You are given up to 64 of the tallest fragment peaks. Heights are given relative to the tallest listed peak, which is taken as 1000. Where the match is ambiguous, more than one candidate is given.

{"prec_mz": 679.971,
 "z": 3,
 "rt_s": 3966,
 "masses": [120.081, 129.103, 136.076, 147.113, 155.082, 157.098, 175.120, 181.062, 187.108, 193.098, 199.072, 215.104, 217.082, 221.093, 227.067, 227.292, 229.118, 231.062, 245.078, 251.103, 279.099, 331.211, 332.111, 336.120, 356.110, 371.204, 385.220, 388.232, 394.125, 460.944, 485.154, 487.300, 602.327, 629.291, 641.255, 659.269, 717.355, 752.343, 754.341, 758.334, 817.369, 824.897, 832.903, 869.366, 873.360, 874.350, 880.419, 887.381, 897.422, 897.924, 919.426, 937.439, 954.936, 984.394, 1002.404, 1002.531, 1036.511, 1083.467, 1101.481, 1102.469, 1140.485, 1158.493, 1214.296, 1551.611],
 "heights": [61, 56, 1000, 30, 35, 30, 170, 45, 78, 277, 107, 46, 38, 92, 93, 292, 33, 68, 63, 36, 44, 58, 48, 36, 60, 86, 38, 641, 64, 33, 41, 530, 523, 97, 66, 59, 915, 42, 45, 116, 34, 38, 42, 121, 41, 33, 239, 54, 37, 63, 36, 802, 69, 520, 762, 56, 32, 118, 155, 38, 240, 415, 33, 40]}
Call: EDEERLDDVGYDDVGGVR (99%)
Modified residues: none
Calculated monoisotopic mass: 2036.8923 Da
Share of listed intensity explained: 89%
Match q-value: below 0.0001
Neutral mass: 2036.891 Da
Order not shown by the fragments: E4-R5, L6-D7, G16-V17
Fragment annotation: y1 (175.120); y3 (331.211); y4 (388.232); y5 (487.300); y6 (602.327); y7 (717.355); y8 (880.419); y9 (937.439); y10 (1036.511); y15²⁺ (832.903); y16²⁺ (897.422); y17²⁺ (954.936); b2 (245.078); b5 (659.269); b7 (887.381); b8 (1002.404); b9 (1101.481); b10 (1158.493); b13 (1551.611); y4-NH3 (371.204); y9-H2O (919.426); b2-H2O (227.067); b3-H2O (356.110); b4-H2O (485.154); b5-H2O (641.255); b6-H2O (754.341); b7-H2O (869.366); b8-H2O (984.394); b9-H2O (1083.467); b10-H2O (1140.485); b16-NH3²⁺ (874.350); a2 (217.082); int(VG-CO) (129.103); int(VG) (157.098); int(DV-CO) (187.108); int(GY-CO) (193.098); int(DV) (215.104); int(GY) (221.093); int(LD) (229.118); int(DD) (231.062); int(YD-CO) (251.103); int(YD) (279.099); int(GYD) (336.120); int(RLD) (385.220); int(YDD) (394.125); imm Y (136.076); y16²⁺ M+1 (897.924)

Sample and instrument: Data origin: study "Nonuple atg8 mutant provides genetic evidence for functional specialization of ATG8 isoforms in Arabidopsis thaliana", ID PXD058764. The sample under study is from Arabidopsis thaliana. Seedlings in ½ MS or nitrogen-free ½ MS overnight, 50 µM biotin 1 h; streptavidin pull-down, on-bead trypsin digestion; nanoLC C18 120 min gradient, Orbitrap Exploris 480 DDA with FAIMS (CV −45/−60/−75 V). Conditions of this sample: strain: Col-0; material: seedlings, 7-day-old; extract: streptavidin pull-down of biotinylated proteins, on-bead trypsin digest. Protease: trypsin. The measurements used Orbitrap Exploris 480 as the mass spectrometer and HCD for fragmentation.